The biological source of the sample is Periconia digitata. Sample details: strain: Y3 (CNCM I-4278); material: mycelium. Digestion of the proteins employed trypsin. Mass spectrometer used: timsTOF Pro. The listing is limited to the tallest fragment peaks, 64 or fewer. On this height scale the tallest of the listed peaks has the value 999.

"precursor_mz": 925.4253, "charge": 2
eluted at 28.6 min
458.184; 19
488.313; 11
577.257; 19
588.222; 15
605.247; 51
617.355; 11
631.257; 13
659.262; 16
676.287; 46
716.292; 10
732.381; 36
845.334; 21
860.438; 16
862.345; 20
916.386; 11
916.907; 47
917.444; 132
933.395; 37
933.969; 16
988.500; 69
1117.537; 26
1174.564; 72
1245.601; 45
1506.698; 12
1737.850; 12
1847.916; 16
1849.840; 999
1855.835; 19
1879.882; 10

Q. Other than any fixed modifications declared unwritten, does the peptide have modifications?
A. No reportable modification.

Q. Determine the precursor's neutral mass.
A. The calculation (m/z − 1.00728) × 2 returns 1848.836 Da.

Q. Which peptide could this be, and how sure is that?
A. LDDNFAGEAGQDETLVR (prob. 99%)

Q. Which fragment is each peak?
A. y4 at 488.313, y5 at 617.355, y6 at 732.381, y7 at 860.438, y8 at 917.444, y9 at 988.500, y10 at 1117.537, y11 at 1174.564, y12 at 1245.601, y14 at 1506.698, b4 at 458.184, b5 at 605.247, b6 at 676.287, b8 at 862.345, b9 at 933.395, b5-NH3 at 588.222, b6-NH3 at 659.262, b7-NH3 at 716.292, b8-NH3 at 845.334, a5 at 577.257, p-NH3(2+) at 916.907, p at 1849.840